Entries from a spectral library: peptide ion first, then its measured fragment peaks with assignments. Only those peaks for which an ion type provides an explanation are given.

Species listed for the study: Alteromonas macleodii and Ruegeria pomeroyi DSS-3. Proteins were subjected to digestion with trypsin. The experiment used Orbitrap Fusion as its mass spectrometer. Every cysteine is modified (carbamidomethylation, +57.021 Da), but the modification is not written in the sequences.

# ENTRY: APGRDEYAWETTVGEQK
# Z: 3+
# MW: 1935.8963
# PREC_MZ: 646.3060
mass=159.091;height=100 = Imm-W
mass=257.161;height=12 = y2-H2O
mass=258.145;height=24 = y2-NH3
mass=275.170;height=18 = y2
mass=386.204;height=8 = y3-H2O
mass=395.182;height=14 = b7 2+
mass=461.235;height=56 = y4
mass=497.245;height=8 = b5
mass=523.739;height=13 = b9 2+
mass=560.302;height=33 = y5
mass=588.263;height=11 = b10 2+
mass=598.296;height=8 = a6
mass=626.288;height=19 = b6
mass=661.352;height=25 = y6
mass=762.398;height=47 = y7
mass=789.351;height=31 = b7
mass=860.388;height=83 = b8
mass=873.436;height=12 = y8-H2O
mass=891.438;height=32 = y8
mass=1046.468;height=21 = b9
mass=1059.500;height=12 = y9-H2O
mass=1077.514;height=10 = y9
P(correct): 0.99